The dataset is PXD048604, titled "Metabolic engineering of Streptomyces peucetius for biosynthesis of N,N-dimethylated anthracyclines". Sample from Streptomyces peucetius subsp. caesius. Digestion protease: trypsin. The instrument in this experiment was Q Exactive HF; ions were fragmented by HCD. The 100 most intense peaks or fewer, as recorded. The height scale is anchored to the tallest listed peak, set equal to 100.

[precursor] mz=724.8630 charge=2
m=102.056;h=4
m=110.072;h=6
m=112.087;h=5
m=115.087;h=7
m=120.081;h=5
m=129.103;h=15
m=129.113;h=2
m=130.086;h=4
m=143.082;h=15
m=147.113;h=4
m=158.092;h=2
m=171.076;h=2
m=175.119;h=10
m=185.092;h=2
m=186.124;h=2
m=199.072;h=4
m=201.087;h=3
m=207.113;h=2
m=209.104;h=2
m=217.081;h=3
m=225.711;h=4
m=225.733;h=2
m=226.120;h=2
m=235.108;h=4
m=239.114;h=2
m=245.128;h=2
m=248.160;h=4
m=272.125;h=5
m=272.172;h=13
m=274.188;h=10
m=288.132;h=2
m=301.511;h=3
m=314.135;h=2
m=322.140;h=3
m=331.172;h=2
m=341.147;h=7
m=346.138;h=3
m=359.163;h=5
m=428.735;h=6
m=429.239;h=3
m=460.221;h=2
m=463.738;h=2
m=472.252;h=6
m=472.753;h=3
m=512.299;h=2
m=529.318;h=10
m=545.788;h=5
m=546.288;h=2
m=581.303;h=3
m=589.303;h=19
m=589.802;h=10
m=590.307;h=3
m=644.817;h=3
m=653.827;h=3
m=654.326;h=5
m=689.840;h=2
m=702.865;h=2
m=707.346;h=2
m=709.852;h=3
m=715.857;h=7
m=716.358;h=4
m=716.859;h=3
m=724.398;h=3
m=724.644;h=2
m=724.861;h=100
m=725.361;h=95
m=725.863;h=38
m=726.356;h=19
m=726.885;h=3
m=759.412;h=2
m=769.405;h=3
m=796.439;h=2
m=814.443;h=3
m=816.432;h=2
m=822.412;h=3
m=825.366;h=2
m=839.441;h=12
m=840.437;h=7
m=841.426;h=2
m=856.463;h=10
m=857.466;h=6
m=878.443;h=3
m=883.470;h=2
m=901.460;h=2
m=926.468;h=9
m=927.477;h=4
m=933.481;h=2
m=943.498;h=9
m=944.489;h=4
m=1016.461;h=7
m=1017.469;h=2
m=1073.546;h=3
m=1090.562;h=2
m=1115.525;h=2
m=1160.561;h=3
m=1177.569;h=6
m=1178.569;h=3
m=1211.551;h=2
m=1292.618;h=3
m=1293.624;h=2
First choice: AAESFSPTETRPR
Estimated confidence: firm
Molecular formula: C61H97N19O22; Theoretical neutral mass: 1447.7056 Da; Precursor error: +4.1 ppm; Order not fixed by the main ion series: T8-E9, T10-R11
Peaks accounted for: 175.119 y1, 272.172 y2, 529.318 y4, 759.412 y6, 856.463 y7, 428.735 y7^2+, 943.498 y8, 472.252 y8^2+, 1090.562 y9, 545.788 y9^2+, 589.303 y10^2+, 653.827 y11^2+, 143.082 b2, 272.125 b3, 158.092 y1-17, 512.299 y4-17, 839.441 y7-17, 926.468 y8-17, 463.738 y8-17^2+, 1073.546 y9-17, 1160.561 y10-17, 644.817 y11-18^2+, 341.147 b4-18, 115.087 a2, 715.857 prec-18^2+, 724.861 prec^2+, 185.092 int(SP), 199.072 int(ES-18), 201.087 int(AE), 207.113 int(SF-28), 217.081 int(ES), 235.108 int(SF), 322.140 int(SFS), 102.056 imm E, 112.087 imm R-17, 120.081 imm F, 129.113 imm R, 429.239 y7^2+ isotope, 472.753 y8^2+ isotope, 546.288 y9^2+ isotope, 589.802 y10^2+ isotope, 590.307 y10^2+ 2nd isotope, 654.326 y11^2+ isotope, 716.358 prec-18^2+ isotope, 716.859 prec-18^2+ 2nd isotope, 725.361 prec^2+ isotope, 725.863 prec^2+ 2nd isotope, 857.466 y7 isotope, 927.477 y8-17 isotope